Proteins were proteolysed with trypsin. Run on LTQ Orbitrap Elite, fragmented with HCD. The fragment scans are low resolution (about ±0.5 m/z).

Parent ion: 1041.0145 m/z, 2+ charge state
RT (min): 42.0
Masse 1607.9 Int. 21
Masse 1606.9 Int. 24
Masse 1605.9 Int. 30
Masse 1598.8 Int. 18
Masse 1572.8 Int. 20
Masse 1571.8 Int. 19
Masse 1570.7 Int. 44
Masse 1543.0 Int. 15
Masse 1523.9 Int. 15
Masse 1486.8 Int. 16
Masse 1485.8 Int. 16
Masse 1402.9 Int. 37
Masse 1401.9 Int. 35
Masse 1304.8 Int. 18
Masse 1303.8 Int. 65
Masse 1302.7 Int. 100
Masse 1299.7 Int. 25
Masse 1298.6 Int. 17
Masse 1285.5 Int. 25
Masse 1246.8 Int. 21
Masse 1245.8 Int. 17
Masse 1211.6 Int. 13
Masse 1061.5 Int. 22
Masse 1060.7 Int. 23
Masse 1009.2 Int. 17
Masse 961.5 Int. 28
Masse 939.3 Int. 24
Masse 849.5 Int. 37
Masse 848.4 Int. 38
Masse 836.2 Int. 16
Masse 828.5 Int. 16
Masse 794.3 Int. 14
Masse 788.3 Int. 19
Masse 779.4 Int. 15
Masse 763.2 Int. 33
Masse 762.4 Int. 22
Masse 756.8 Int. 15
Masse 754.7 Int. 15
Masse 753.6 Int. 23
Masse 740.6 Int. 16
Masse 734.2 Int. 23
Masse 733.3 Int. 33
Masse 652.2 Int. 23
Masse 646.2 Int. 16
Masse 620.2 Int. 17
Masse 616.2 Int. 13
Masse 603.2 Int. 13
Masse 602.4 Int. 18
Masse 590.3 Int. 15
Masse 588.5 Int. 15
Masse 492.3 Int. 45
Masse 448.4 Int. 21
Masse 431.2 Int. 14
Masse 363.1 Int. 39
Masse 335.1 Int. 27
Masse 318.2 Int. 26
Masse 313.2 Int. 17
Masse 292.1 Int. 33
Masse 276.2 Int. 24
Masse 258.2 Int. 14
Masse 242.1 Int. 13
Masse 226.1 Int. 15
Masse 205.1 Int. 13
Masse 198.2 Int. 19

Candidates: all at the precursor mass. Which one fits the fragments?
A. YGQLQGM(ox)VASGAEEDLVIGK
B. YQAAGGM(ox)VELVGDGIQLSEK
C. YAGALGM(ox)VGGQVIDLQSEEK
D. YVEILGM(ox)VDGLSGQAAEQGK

YAGALGM(ox)VGGQVIDLQSEEK, listed as C. Matched b and y ions: 2 for A, 5 for B, 16 for C and 2 for D.

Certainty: 99%
Marked peaks: 276.2 is y2 | 492.3 is y4 | 620.2 is y5 | 733.3 is y6 | 848.4 is y7 | 961.5 is y8 | 1060.7 is y9 | 1245.8 is y11 | 1302.7 is y12 | 1401.9 is y13 | 1605.9 is y15 | 292.1 is b3 | 363.1 is b4 | 779.4 is b8 | 836.2 is b9 | 258.2 is y2-H2O | 335.1 is a4 | 448.4 is a5 | 652.2 is a7 or y12(2+) | 1303.8 is y12 iso1 | 1402.9 is y13 iso1 | 1606.9 is y15 iso1